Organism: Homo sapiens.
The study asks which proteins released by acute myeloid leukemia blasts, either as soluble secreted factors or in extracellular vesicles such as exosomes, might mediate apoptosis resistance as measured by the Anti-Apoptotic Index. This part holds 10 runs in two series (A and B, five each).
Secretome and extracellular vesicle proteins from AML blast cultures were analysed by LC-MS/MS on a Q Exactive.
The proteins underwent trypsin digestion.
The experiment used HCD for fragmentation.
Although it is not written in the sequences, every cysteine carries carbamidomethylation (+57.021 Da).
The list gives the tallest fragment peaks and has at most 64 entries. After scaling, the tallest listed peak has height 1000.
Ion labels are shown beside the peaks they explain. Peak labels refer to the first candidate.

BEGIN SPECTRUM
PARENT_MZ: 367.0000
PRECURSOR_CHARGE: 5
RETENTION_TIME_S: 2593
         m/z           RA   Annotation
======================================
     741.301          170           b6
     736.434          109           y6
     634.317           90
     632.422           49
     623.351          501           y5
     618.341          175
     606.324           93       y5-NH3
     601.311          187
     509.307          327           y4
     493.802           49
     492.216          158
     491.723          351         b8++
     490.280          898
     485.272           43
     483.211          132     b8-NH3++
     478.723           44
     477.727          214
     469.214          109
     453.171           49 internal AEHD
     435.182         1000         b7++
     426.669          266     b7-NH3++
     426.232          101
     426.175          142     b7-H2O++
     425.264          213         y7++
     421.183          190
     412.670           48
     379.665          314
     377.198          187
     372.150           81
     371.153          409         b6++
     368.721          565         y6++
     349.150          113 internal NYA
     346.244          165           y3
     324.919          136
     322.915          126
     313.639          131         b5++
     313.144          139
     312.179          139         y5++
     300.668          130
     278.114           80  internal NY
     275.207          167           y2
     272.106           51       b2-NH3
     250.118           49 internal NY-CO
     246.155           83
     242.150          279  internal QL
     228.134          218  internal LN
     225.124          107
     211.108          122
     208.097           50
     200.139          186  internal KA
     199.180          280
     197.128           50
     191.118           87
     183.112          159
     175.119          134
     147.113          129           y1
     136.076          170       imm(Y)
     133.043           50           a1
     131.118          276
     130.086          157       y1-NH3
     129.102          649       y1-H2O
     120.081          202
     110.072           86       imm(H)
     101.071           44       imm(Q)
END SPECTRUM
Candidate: CKAEHDQLLLNYAKK 0.90
Modifications: only the fixed ones; Molecular formula: C80H131N23O24S; Species: Homo sapiens; Stretches of unproven order: C1-H5